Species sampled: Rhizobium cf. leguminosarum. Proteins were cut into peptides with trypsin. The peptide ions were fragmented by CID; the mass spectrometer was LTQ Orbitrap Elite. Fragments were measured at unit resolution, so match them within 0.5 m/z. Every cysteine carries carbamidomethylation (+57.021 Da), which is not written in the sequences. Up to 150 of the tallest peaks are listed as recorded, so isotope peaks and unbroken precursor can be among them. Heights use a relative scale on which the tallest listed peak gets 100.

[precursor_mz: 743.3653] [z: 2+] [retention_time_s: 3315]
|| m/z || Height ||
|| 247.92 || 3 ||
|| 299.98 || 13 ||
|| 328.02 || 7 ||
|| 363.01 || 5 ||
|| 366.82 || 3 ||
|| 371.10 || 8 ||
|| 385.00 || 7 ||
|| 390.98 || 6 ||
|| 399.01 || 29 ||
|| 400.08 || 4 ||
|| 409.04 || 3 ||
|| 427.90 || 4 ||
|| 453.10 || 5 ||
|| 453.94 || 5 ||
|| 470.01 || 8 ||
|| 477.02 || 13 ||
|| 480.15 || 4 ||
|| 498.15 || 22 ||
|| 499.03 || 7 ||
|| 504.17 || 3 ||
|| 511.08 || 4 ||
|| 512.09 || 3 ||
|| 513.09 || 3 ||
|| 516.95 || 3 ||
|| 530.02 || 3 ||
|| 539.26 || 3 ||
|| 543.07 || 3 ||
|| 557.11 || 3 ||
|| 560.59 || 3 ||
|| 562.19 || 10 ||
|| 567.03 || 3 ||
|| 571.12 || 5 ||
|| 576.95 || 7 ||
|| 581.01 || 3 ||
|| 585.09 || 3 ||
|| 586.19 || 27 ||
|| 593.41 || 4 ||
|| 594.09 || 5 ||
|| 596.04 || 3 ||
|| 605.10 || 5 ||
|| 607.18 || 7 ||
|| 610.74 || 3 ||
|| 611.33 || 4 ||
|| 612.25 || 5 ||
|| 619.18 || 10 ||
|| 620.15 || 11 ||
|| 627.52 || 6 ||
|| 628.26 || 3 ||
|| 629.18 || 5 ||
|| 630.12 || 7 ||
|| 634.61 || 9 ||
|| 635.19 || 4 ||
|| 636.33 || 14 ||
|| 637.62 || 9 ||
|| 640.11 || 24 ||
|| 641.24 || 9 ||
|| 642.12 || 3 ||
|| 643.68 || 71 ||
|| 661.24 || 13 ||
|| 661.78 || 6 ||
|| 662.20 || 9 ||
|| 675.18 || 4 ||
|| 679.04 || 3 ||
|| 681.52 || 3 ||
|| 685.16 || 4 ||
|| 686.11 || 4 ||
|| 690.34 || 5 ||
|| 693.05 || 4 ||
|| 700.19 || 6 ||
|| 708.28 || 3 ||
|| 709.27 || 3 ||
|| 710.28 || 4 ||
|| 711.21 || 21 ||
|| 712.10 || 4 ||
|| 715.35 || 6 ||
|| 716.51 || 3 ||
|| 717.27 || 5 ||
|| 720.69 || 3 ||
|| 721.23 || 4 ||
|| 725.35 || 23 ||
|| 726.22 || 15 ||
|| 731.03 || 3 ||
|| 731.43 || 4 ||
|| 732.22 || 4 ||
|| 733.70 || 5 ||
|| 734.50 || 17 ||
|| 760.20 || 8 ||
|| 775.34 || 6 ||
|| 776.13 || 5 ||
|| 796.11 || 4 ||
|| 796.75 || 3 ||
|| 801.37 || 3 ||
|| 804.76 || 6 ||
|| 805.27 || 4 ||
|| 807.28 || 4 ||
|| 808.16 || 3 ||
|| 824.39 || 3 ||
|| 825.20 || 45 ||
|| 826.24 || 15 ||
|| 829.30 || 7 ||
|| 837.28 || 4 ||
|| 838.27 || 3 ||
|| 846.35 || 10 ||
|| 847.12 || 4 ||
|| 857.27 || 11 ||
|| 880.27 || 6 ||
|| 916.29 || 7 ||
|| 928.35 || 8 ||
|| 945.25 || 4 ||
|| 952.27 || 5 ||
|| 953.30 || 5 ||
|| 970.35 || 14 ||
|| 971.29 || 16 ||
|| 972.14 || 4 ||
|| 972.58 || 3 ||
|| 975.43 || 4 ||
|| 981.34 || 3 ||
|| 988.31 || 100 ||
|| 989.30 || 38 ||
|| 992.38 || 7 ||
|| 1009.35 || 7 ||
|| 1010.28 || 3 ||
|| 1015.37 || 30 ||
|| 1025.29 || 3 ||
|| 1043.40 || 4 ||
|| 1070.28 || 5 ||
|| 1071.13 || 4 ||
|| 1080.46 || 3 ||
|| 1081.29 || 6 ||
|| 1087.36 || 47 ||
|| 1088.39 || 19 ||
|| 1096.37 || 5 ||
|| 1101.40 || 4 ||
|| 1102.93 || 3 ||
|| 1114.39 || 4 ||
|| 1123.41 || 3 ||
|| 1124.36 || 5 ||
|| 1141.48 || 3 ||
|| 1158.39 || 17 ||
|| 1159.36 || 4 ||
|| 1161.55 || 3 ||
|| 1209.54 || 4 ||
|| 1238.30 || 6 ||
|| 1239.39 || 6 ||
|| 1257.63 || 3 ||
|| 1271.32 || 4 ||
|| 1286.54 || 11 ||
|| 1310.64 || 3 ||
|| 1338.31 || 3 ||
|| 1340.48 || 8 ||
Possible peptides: {"VDLAVYNAYNDTK": "99%"}
PTMs: none
Formula: C66H100N16O23
Calculated mass: 1484.7147 Da
Error: +0.9 ppm
Share of listed intensity explained: 46%
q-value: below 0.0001
Observed mass: 1484.716 Da
Residues the ladder does not order: V1-D2, D11-K13
Matched peaks: 299.98 = a3 | 328.02 = b3 | 363.01 = y3 | 371.10 = a4 | 399.01 = b4 | 400.08 = b4 isotope | 477.02 = y4 | 480.15 = b5-H2O | 498.15 = b5 | 499.03 = b5 isotope | 636.33 = y11++ | 640.11 = y5 | 641.24 = y5 isotope | 661.24 = b6 | 711.21 = y6 | 712.10 = y6 isotope | 734.50 = parent-H2O++ | 775.34 = b7 | 825.20 = y7 | 826.24 = y7 isotope | 829.30 = b8-NH3 | 846.35 = b8 | 970.35 = y8-H2O | 971.29 = y8-NH3 | 972.14 = y8-NH3 isotope | 988.31 = y8 | 989.30 = y8 isotope | 992.38 = b9-NH3 | 1009.35 = b9 | 1010.28 = b9 isotope | 1087.36 = y9 | 1088.39 = y9 isotope | 1123.41 = b10 | 1158.39 = y10 | 1159.36 = y10 isotope